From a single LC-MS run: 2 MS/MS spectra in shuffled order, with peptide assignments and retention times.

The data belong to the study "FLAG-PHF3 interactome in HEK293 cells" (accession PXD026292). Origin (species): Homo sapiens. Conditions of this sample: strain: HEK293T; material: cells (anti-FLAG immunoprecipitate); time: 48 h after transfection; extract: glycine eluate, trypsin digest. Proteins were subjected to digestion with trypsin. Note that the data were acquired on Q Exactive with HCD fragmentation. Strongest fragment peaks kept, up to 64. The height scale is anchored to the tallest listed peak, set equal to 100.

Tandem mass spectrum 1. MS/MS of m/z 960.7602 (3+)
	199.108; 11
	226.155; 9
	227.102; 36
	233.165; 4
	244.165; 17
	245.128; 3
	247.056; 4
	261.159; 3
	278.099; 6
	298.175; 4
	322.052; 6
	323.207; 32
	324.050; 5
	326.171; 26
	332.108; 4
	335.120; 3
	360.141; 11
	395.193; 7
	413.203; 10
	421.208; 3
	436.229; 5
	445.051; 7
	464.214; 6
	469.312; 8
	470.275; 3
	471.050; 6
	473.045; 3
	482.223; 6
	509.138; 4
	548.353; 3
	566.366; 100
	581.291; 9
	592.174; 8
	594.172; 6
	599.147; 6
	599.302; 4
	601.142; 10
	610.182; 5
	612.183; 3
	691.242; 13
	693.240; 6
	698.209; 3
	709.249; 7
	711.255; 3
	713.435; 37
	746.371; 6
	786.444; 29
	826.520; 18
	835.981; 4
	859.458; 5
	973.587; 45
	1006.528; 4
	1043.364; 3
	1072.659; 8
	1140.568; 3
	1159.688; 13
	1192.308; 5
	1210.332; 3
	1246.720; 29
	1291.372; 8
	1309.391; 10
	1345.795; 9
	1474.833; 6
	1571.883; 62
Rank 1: DC[Methylthio]GC[Trioxidation]KPC[Methylthio]IC[Methylthio]TVPEVSSVFIFPPKPK
Match probability: 90%
Ion assignments:
	199.108; 11 [internal PE-CO]
	226.155; 9 [y_2-H2O]
	227.102; 36 [internal PE]
	233.165; 4 [internal FI-CO]
	244.165; 17 [y_2]
	245.128; 3 [internal FP]
	247.056; 4 [internal PC[Methylthio]]
	261.159; 3 [internal FI]
	278.099; 6 [?]
	298.175; 4 [internal TVP]
	322.052; 6 [b_3]
	323.207; 32 [internal PPK]
	324.050; 5 [?]
	326.171; 26 [internal VPE]
	332.108; 4 [?]
	335.120; 3 [?]
	360.141; 11 [internal PC[Methylthio]I]
	395.193; 7 [?]
	413.203; 10 [internal PEVS]
	421.208; 3 [internal SSVF]
	436.229; 5 [?]
	445.051; 7 [a_4]
	464.214; 6 [?]
	469.312; 8 [y_4]
	470.275; 3 [internal FPPK]
	471.050; 6 [?]
	473.045; 3 [b_4]
	482.223; 6 [?]
	509.138; 4 [internal PC[Methylthio]IC[Methylthio]]
	548.353; 3 [?]
	566.366; 100 [y_5]
	581.291; 9 [?]
	592.174; 8 [?]
	594.172; 6 [?]
	599.147; 6 [?]
	599.302; 4 [internal PEVSSV]
	601.142; 10 [b_5]
	610.182; 5 [internal PC[Methylthio]IC[Methylthio]T]
	612.183; 3 [?]
	691.242; 13 [?]
	693.240; 6 [?]
	698.209; 3 [?]
	709.249; 7 [internal PC[Methylthio]IC[Methylthio]TV]
	711.255; 3 [?]
	713.435; 37 [y_6]
	746.371; 6 [?]
	786.444; 29 [y_14 2+]
	826.520; 18 [y_7]
	835.981; 4 [y_15 2+]
	859.458; 5 [?]
	973.587; 45 [y_8]
	1006.528; 4 [?]
	1043.364; 3 [?]
	1072.659; 8 [y_9]
	1140.568; 3 [y_20 2+]
	1159.688; 13 [y_10]
	1192.308; 5 [b_10-H2O]
	1210.332; 3 [?]
	1246.720; 29 [y_11]
	1291.372; 8 [b_11-H2O]
	1309.391; 10 [b_11]
	1345.795; 9 [y_12]
	1474.833; 6 [y_13]
	1571.883; 62 [y_14]
Recorded at 182.0 min

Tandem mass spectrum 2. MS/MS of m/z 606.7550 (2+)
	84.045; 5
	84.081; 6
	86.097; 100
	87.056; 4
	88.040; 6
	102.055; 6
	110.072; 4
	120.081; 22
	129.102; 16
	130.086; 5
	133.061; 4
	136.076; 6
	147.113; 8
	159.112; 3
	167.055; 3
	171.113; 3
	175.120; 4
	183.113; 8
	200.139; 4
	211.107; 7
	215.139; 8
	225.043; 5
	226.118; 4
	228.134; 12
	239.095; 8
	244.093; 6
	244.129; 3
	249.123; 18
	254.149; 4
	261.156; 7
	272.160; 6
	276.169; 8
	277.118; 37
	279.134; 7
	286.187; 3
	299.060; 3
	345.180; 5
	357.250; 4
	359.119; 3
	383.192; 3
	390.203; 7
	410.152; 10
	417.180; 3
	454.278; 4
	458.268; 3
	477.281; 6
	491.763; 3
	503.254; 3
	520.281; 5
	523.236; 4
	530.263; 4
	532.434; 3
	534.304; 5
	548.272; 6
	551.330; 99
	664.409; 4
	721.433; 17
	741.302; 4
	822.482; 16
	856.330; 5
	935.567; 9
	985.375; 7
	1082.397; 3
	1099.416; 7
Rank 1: INEDW[Dioxidation]LC[Methylthio]NK
Match probability: 90%
Ion assignments:
	84.045; 5 [Imm-E-H2O]
	84.081; 6 [Imm-K-NH3]
	86.097; 100 [Imm-L/I]
	87.056; 4 [Imm-N]
	88.040; 6 [Imm-D]
	102.055; 6 [Imm-E]
	110.072; 4 [?]
	120.081; 22 [?]
	129.102; 16 [y_1-H2O]
	130.086; 5 [y_1-NH3]
	133.061; 4 [?]
	136.076; 6 [?]
	147.113; 8 [y_1]
	159.112; 3 [?]
	167.055; 3 [?]
	171.113; 3 [?]
	175.120; 4 [?]
	183.113; 8 [?]
	200.139; 4 [a_2]
	211.107; 7 [b_2-NH3]
	215.139; 8 [?]
	225.043; 5 [?]
	226.118; 4 [?]
	228.134; 12 [b_2]
	239.095; 8 [?]
	244.093; 6 [?]
	244.129; 3 [y_2-NH3]
	249.123; 18 [?]
	254.149; 4 [?]
	261.156; 7 [y_2]
	272.160; 6 [?]
	276.169; 8 [?]
	277.118; 37 [?]
	279.134; 7 [?]
	286.187; 3 [?]
	299.060; 3 [?]
	345.180; 5 [?]
	357.250; 4 [?]
	359.119; 3 [internal NED]
	383.192; 3 [?]
	390.203; 7 [?]
	410.152; 10 [y_3]
	417.180; 3 [?]
	454.278; 4 [?]
	458.268; 3 [?]
	477.281; 6 [?]
	491.763; 3 [?]
	503.254; 3 [?]
	520.281; 5 [?]
	523.236; 4 [y_4]
	530.263; 4 [?]
	532.434; 3 [?]
	534.304; 5 [?]
	548.272; 6 [?]
	551.330; 99 [?]
	664.409; 4 [?]
	721.433; 17 [?]
	741.302; 4 [y_5]
	822.482; 16 [?]
	856.330; 5 [y_6]
	935.567; 9 [?]
	985.375; 7 [y_7]
	1082.397; 3 [y_8-NH3]
	1099.416; 7 [y_8]
Recorded at 101.2 min